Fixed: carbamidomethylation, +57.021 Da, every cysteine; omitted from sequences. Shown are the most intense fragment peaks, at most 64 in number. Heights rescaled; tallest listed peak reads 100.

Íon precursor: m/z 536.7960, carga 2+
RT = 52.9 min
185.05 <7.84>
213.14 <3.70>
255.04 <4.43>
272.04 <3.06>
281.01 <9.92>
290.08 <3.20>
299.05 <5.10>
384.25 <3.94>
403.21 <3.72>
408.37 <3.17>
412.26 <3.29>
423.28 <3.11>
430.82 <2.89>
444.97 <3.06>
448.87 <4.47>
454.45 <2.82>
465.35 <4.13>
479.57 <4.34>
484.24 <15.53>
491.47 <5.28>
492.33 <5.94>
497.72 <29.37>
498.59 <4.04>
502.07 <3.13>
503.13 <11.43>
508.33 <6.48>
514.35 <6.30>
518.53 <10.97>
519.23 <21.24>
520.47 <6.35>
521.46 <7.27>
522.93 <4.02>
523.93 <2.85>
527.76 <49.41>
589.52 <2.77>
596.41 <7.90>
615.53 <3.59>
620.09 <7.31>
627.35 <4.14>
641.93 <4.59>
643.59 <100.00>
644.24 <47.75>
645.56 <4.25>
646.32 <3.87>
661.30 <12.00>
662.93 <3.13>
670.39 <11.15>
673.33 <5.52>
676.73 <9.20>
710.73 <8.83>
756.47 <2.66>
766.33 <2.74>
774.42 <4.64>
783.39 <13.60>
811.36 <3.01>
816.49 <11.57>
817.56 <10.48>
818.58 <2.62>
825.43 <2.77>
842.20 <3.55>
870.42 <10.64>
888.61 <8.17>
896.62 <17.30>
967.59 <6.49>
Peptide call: ALNIEEIIAS (0.99)
Mods: none; Elemental formula: C47H81N11O17; Intensity explained: 29%; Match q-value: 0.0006; Species: Bacillus subtilis; Neutral mass: 1071.577 Da; Termini: one end was not made by the enzyme; Residues whose order the peaks leave open: A1-L2
Fragment assignments: y3 290.08; y4 403.21; y6 661.30; y7 774.42; y8 888.61; b2 185.05; b4 412.26; b6 670.39; b7 783.39; b8 896.62; b9 967.59; y5-H2O 514.35; y7-H2O 756.47; y8-H2O 870.42; b3-H2O 281.01; a4 384.25; precursor-H2O++ 527.76

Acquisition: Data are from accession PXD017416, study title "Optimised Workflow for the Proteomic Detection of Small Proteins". The sample originates from Bacillus subtilis subsp. subtilis str. 168. Recorded for this sample: strain: 168 trp+; material: cells (intracellular proteins); extract: Lys-C digest; method: LTQ Orbitrap Elite, CID. Fragmentation was carried out by CID. Low-resolution MS/MS; allow 0.5 m/z on fragment masses.